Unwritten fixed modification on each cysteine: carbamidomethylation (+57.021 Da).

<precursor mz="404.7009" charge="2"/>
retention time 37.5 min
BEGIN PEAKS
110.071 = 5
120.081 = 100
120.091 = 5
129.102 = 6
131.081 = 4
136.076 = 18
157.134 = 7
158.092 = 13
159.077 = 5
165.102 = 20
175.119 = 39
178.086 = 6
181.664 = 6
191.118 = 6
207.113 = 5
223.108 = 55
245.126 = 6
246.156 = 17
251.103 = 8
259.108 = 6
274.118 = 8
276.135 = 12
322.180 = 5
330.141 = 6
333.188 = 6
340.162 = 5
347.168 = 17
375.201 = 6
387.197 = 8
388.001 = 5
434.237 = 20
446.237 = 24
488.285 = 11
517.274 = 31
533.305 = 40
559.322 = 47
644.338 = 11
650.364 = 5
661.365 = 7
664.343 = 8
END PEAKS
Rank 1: GSFAVGDR, 99%
Modifications: none
Chemical formula: C34H53N11O12
Calculated mass: 807.3875 Da
Explained intensity: 41%
Bonds covered: 5 of 7
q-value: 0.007
From protein: Mycoketide-CoA synthase (pks12, I6XD69)
Position in protein: 3461-3468
Species: Mycobacterium tuberculosis
Neutral mass: 807.387 Da
Order not shown by the fragments: G1-S2, G6-D7
Ion assignments: {"Imm-F": 120.081, "y1": 175.119, "y5": 517.274, "y4": 446.237, "y3": 347.168, "y1-NH3": 158.092, "y6": 664.343, "b3-H2O": 274.118, "internal FAVG": 375.201, "y3-NH3": 330.141}

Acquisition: Sampled organism(s): Mycobacterium tuberculosis H37Rv. The peptides come from proteins digested with trypsin. Mass spectrometer: Orbitrap Eclipse.